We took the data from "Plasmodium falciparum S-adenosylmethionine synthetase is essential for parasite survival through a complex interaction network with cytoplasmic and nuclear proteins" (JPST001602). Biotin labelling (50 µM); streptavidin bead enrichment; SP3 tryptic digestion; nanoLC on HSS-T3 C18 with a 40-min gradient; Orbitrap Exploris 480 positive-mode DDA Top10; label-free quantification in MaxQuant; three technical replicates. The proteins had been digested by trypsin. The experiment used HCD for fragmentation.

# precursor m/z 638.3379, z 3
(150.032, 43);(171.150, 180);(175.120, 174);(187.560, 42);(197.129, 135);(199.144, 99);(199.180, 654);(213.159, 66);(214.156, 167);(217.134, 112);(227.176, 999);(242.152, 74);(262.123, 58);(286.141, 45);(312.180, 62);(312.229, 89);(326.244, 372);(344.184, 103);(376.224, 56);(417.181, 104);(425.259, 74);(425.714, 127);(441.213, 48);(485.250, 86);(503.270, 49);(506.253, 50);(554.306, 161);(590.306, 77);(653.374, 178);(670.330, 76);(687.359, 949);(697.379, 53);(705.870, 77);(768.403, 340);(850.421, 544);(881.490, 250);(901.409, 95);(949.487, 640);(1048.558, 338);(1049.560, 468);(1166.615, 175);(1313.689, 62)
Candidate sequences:
1. QLFNPFGDILDVEIHR: 99%
Calculated mass: 1911.9843 Da; Cleavages seen: 11 of 15; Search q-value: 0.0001; Observed mass: 1911.992 Da; Order not fixed by the main ion series: Q1-L2, F3-N4, G7-I9
Peaks accounted for: 768.403 -> y6, 881.490 -> y7, 653.374 -> y5, 1166.615 -> y10, 175.120 -> y1, 214.156 -> a2, 554.306 -> y4, 417.181 -> internal-PFGD, 901.409 -> b8-H2O, 485.250 -> b4-H2O, 705.870 -> y12²⁺, 242.152 -> b2, 425.259 -> y3, 1313.689 -> y11, 312.180 -> y2, 503.270 -> b4, 286.141 -> internal-GDI
Apparently also in the isolation window: LLVVYPWTQR, 2+, precursor 637.87. Ions: 227.176 -> b2, 326.244 -> b3, 590.306 -> y4, 687.359 -> y5, 850.421 -> y6, 949.487 -> y7, 1048.558 -> y8